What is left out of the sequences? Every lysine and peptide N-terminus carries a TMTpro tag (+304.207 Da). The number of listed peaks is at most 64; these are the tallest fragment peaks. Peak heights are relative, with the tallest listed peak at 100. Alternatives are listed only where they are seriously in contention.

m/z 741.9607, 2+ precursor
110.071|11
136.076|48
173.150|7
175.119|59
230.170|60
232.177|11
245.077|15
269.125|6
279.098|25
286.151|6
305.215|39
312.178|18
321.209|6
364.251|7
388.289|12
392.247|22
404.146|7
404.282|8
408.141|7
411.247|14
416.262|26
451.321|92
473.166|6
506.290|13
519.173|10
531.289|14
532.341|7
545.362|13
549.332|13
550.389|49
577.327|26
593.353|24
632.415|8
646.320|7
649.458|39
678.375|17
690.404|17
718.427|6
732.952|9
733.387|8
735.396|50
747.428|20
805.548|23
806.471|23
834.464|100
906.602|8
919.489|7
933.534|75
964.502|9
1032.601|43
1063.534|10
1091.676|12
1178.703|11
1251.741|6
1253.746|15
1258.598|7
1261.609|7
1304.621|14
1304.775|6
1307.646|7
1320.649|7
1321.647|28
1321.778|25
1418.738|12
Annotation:
  451.321 y1 +K
  550.389 y2 +V
  649.458 y3 +V
  805.548 y5 +GV
  906.602 y6 +T
  1091.676 y9 +GGA
  392.247 b1 +S
  506.290 b3 +GG
  577.327 b4 +A
  678.375 b5 +T
  735.396 b6 +G
  834.464 b7 +V
  933.534 b8 +V
  1032.601 b9 +V
  364.251 a1
  549.332 a4
  806.471 a7
  732.952 precursor-18(2+)
  305.215 tag ion
Top candidate: SGGATGVVVK [0.99]
Precursor error: +0.4 ppm
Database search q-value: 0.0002
Source protein: Regulator of MON1-CCZ1 complex (Rmc1, Q8VC42)
Protein positions: 40-49
Observed mass: 1481.907 Da
Residues whose order the peaks leave open: none

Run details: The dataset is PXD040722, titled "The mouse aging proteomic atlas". Sample from Mus musculus. Conditions of this sample: strain: C57BL/6J; genotype: wild type; mixed in run: ages 6, 15, 24 and 30 months. The digesting enzyme was trypsin. The peptides were measured on Orbitrap Fusion Lumos.